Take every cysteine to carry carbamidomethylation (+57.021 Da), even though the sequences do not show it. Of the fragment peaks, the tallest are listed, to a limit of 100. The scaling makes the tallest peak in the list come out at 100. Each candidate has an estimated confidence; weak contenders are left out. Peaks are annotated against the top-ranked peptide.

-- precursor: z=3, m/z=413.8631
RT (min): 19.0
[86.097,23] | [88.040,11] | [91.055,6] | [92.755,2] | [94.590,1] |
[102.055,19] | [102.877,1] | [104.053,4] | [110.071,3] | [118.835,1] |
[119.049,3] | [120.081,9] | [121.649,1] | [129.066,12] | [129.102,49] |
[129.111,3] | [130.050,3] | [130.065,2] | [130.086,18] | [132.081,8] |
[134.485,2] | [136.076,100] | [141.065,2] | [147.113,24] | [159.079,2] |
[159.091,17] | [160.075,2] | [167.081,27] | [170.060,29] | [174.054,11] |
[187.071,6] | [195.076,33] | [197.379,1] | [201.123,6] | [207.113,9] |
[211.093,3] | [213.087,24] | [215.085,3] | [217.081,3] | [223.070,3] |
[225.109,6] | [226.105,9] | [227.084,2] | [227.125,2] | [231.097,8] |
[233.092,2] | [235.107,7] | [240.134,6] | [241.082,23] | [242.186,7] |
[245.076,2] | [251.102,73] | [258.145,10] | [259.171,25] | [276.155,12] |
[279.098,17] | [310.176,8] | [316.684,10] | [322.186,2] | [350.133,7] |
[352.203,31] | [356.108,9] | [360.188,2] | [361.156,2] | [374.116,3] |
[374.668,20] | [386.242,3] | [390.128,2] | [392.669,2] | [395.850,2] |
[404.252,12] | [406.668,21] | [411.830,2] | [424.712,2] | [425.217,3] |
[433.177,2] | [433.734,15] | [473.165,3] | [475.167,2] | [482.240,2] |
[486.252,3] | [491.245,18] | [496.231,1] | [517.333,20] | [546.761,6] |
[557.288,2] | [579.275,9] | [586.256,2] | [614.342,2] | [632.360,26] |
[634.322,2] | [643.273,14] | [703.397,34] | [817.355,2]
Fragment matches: 147.113 y1, 276.155 y2, 404.252 y3, 517.333 y4, 259.171 y4++, 632.360 y5, 316.684 y5++, 703.397 y6, 352.203 y6++, 433.734 y7++, 491.245 y8++, 374.116 b3, 129.102 y1-H2O, 130.086 y1-NH3, 258.145 y2-H2O, 386.242 y3-H2O, 425.217 y7-NH3++, 482.240 y8-H2O++, 546.761 y9-H2O++, 241.082 b2-H2O, 356.108 b3-H2O, 102.055 a1, 231.097 a2, 187.071 internal-AD, 207.113 internal-YA-CO, 217.081 internal-ED-CO, 235.107 internal-YA, 242.186 internal-LK, 245.076 internal-ED, 251.102 internal-DY-CO, 279.098 internal-DY, 350.133 internal-DYA, 486.252 internal-DLKE, 86.097 imm. L/I, 88.040 imm. D, 136.076 imm. Y
Best match: EEDYADLKEK (prob. 99%)
Modifications: none; Error: +0.7 ppm; Intensity explained: 64%; Bond coverage: 8 of 9; Species: Homo sapiens; Observed mass: 1238.567 Da

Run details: Material from Homo sapiens was analysed. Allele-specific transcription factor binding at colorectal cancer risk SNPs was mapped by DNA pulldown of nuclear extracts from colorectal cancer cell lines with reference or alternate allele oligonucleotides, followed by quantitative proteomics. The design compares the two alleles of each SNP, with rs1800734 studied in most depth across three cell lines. Experimental condition: strain: LoVo. Enzyme used for proteolysis: trypsin. Ion dissociation was performed by HCD.